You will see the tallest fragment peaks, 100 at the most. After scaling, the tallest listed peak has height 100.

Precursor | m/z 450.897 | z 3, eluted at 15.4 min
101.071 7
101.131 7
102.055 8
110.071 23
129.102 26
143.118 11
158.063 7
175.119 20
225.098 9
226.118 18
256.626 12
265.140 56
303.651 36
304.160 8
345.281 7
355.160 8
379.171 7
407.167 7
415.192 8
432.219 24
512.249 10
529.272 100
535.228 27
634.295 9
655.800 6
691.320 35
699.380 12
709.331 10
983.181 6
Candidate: EASHQVGIPQER
ID confidence: 0.99
Other possibilities: none close
Formula: C56H91N19O20; Theoretical neutral mass: 1349.6688 Da; Backbone bonds with an ion: 6 of 11; Protein's organism: Diaphorina citri; Neutral mass: 1349.669 Da
Annotation: 101.07: imm Q | 102.06: a1 | 110.07: imm H | 175.12: y1 | 225.10: int. SH | 226.12: int. PQ | 256.63: y4-NH3^2 | 265.14: y4^2 | 304.16: y2 | 355.16: b7^2 | 407.17: b4-H2O | 415.19: y3-NH3 | 432.22: y3 | 512.25: y4-NH3 | 529.27: y4 | 535.23: b5-H2O | 634.30: b6-H2O | 691.32: b7-H2O | 699.38: y6 | 709.33: b7

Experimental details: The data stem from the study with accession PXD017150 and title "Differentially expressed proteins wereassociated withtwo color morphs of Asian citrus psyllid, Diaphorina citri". Species of origin: Diaphorina citri. Proteolysis was carried out with trypsin. MS used: Q Exactive.